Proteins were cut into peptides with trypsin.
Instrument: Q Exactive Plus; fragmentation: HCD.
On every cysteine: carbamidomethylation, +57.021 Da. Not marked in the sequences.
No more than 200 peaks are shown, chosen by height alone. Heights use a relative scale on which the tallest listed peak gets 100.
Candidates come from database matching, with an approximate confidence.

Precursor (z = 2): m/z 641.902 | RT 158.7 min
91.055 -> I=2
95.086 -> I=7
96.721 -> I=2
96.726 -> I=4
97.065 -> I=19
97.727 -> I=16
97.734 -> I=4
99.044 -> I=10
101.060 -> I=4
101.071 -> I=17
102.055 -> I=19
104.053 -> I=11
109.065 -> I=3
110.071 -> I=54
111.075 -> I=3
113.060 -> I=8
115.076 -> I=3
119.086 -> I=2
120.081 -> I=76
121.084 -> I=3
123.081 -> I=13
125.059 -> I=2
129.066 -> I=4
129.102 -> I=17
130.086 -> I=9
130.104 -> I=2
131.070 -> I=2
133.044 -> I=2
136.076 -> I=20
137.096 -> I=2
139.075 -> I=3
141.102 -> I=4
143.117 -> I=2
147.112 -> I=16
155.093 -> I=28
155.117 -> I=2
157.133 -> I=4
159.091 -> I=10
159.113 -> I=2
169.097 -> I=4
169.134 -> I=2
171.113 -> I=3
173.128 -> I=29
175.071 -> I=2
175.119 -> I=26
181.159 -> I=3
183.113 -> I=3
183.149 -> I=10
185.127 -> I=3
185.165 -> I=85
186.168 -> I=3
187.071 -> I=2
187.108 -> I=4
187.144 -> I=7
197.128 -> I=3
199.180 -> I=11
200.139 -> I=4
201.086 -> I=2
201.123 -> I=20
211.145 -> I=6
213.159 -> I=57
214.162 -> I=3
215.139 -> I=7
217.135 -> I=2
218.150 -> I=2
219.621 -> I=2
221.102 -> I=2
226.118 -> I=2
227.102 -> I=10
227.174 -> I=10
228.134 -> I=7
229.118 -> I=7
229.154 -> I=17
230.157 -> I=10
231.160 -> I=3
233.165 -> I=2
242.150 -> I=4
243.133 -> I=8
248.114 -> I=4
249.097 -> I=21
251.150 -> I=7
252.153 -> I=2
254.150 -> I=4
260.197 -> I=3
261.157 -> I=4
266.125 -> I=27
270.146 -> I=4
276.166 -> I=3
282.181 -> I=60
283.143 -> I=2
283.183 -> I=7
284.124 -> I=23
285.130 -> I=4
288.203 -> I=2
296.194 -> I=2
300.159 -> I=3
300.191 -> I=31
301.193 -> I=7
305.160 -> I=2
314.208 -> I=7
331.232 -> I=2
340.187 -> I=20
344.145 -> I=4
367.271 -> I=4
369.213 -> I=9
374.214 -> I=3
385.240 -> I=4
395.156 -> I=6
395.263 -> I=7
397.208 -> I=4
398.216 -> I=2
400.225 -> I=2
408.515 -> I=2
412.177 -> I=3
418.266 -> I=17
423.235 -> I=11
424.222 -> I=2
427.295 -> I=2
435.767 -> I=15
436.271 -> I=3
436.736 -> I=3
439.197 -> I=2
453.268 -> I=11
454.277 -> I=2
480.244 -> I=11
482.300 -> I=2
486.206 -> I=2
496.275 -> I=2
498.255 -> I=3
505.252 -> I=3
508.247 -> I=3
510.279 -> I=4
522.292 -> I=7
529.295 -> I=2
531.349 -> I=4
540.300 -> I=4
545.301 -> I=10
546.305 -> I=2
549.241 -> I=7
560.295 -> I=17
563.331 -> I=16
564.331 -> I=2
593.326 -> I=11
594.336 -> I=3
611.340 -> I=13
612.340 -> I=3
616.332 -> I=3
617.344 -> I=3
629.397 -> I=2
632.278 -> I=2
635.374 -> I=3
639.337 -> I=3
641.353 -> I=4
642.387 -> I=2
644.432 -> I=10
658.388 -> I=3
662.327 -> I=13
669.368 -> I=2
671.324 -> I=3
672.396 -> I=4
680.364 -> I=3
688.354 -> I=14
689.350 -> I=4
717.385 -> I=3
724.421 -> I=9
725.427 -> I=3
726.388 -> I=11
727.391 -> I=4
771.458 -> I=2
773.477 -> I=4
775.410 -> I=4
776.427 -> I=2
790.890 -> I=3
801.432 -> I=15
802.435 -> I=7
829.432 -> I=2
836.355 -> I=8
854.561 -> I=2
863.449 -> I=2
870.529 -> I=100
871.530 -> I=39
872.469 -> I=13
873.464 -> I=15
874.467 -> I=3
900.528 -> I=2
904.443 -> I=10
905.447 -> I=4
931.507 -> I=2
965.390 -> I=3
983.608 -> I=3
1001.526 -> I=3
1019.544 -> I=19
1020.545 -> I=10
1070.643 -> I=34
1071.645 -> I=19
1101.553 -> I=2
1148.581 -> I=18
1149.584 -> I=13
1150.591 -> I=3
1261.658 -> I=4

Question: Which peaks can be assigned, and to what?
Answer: y1 +K (147.112), y2 +I (260.197), y3 +A (331.232), y4 +S (418.266), y5 +L (531.349), y6 +L (644.432), y7 +E (773.477), y8 +P (870.529), y8^2 (435.767), y9 +I (983.608), y10 +S (1070.643), b2 +LV (213.159), b3 +S (300.191), y1-H2O (129.102), y1-NH3 (130.086), y3-NH3 (314.208), b3-H2O (282.181), b4-H2O (395.263), a2 (185.165), int IPE (340.187), int IPEL (453.268), int PELLS (540.300), int PELLSA (611.340), imm. E (102.055), y1-H2O 13C (130.104), a2 13C (186.168), b2 13C (214.162), b3-H2O 13C (283.183), b3 13C (301.193), y8^2 13C (436.271), int PELLSA 13C (612.340), y8 13C (871.530), y10 13C (1071.645)

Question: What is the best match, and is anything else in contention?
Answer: LVSIPELLSAIK
Conf.: 99%
Probable second peptide in the scan: HQPADLLEFALQHFTR/3 at m/z 641.67, with y1 (175.119), b2 (266.125), y2 (276.166), y3 (423.235), b5 (549.241), y4 (560.295), b6 (662.327), y5 (688.354), b7 (775.410), y6 (801.432), y7 (872.469), y8 (1019.544), y9 (1148.581), y10 (1261.658)